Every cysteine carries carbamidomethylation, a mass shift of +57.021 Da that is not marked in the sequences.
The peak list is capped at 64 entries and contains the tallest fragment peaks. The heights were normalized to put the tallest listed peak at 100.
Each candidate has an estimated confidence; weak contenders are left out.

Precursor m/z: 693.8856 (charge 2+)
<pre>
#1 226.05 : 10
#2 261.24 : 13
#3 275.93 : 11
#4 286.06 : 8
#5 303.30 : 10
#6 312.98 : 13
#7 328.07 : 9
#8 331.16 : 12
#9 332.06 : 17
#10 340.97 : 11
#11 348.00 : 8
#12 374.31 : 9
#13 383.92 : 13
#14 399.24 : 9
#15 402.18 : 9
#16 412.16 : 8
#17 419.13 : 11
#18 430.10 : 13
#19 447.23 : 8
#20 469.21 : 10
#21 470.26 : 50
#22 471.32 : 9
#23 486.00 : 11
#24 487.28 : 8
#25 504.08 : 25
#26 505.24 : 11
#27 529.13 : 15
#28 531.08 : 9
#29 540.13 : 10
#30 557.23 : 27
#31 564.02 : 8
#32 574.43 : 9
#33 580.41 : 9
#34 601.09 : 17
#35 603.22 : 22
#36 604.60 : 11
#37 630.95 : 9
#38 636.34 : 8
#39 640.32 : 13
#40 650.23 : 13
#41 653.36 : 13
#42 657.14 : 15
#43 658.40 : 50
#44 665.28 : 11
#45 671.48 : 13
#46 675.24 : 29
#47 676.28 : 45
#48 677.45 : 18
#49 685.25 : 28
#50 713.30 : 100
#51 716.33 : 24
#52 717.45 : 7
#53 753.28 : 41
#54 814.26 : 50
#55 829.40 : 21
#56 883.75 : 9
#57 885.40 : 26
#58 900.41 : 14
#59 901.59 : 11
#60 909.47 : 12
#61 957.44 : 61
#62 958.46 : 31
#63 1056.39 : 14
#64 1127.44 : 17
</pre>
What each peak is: {"312.98": "b4-H2O", "332.06": "y3", "412.16": "b5-H2O", "430.10": "b5", "447.23": "y4", "470.26": "y10-H2O(2+)", "504.08": "y5", "505.24": "y5+i", "540.13": "b7-H2O", "557.23": "y12(2+)", "603.22": "y6", "636.34": "y14(2+)", "716.33": "y7", "717.45": "y7+i", "829.40": "y8", "900.41": "y9", "957.44": "y10", "958.46": "y10+i", "1056.39": "y11"}
Rank 1: DASGVGALIVGDGKK [0.99]
Mods: none; Molecular formula: C59H103N17O21; Theoretical neutral mass: 1385.7514 Da; Protein match: Flagellar hook-associated protein 2 (fliD, P58297); Position in protein: 366-380; Taxon: Escherichia coli; Neutral mass: 1385.757 Da; Order not shown by the fragments: A2-S3, G13-K15

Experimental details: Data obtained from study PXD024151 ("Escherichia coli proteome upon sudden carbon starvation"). This one is from Escherichia coli. Conditions of this sample: material: cells. Digestion of the proteins employed trypsin. Instrument = LTQ Orbitrap Elite; fragmentation = CID. MS2 resolution: low (0.5 m/z tolerance).